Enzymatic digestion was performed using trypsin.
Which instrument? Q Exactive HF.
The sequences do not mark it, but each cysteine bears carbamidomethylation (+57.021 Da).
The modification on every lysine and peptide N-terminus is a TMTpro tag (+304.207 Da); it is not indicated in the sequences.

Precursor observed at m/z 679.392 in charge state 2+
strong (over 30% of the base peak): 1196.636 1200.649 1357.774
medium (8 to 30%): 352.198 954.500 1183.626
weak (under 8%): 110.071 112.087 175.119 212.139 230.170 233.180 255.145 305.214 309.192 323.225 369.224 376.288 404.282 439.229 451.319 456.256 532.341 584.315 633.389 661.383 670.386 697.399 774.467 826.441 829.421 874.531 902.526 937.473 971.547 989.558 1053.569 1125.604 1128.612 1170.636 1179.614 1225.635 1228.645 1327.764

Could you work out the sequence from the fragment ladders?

Precursor m/z 679.392 at 2+ works out to 1356.769 Da neutral mass.

y series from the C-terminal end, starting value H2O + H+ (19.018):
y1 175.119: +156.101 = R
y3 369.224: +194.105 = a mass that would fit P + P
y4 456.256: +87.032 = S
y5 584.315: +128.059 = Q
y6 697.399: +113.084 = L/I
y7 826.441: +129.042 = E
y8 954.500: +128.059 = Q
Gap between the last y ion and the whole peptide (MH+): 403.28 = V with the terminal +304.21

b ions, from the N-terminus, starting at a proton (1.007):
b1 404.282: +403.275 = V with the terminal +304.21
b2 532.341: +128.059 = Q
b3 661.383: +129.042 = E
b4 774.467: +113.084 = L/I
b5 902.526: +128.059 = Q
b6 989.558: +87.032 = S
Subtract the last b ion from the whole peptide (MH+, less water): 350.21 = a gap of unknown composition

What the steps support is VQELQS{194.105}R; they leave the rest open. Read L as L or I.

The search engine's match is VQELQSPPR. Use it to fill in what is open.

- PP: calculated 194.106, observed 194.105
Total: 1356.769 Da calculated, 1356.769 Da from the precursor.

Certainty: confident
Explained peaks: 175.119 (y1), 369.224 (y3), 456.256 (y4), 584.315 (y5), 697.399 (y6), 826.441 (y7), 954.500 (y8), 404.282 (b1), 532.341 (b2), 661.383 (b3), 774.467 (b4), 902.526 (b5), 989.558 (b6), 255.145 (y2-17), 352.198 (y3-17), 439.229 (y4-17), 937.473 (y8-17), 971.547 (b6-18), 376.288 (a1), 633.389 (a3), 874.531 (a5), 670.386 (precursor-18^2), 1357.774 (precursor), 112.087 (imm(R-17)), 305.214 (cleaved tag)